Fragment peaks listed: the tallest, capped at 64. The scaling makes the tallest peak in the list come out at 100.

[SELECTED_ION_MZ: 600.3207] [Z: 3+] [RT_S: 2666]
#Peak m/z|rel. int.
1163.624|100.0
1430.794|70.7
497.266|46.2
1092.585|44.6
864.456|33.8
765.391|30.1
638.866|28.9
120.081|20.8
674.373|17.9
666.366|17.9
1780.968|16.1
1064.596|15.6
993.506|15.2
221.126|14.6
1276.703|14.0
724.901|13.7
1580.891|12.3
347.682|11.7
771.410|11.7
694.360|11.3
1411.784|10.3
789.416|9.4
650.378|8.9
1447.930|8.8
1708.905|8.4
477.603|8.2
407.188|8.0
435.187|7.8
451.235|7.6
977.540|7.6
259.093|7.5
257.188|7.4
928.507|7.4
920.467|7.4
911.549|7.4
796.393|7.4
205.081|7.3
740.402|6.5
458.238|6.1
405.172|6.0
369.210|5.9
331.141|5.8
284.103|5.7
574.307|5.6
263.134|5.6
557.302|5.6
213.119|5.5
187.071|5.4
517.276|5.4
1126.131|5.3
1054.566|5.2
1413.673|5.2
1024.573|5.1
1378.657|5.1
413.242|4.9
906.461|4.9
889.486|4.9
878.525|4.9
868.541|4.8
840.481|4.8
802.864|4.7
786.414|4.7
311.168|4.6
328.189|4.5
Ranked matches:
- DSRVVHAVEVALATFNA, 0.99
Modifications: none; Monoisotopic mass: 1797.9373 Da; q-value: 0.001; Organism: Bos taurus; Residues the ladder does not order: D1-V4, F15-A17
Peak labels:
458.238	b4+
557.302	b5+
694.360	b6+
347.682	b6++
765.391	b7+
864.456	b8+
993.506	b9+
497.266	b9++
1092.585	b10+
1163.624	b11+
1276.703	b12+
638.866	b12++
674.373	b13++
724.901	b14++
187.071	y2-NH3+
435.187	y4-NH3+
789.416	y8-NH3+
1430.794	b14-H2O+
666.366	a6+
1064.596	a10+
328.189	int VEV
413.242	int EVAL
120.081	immonium F

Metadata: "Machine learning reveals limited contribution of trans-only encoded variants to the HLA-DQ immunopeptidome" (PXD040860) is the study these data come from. Sample source (organism): Homo sapiens. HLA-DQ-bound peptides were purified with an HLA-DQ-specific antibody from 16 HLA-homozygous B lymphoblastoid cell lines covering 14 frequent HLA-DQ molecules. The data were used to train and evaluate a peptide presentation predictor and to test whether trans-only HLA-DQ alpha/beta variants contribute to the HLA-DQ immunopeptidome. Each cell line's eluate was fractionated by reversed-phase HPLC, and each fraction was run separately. Recorded for this sample: run type: fraction series; strain: IHW09013; material: HLA-homozygous B lymphoblastoid cells; medium: RPMI with 15% fetal bovine serum and sodium pyruvate; extract: HLA-DQ-bound peptides (SPVL3 antibody affinity eluate); fraction: RP-HPLC fraction 28. Digestion protocol: none (no protease). Spectrometer: TripleTOF 5600.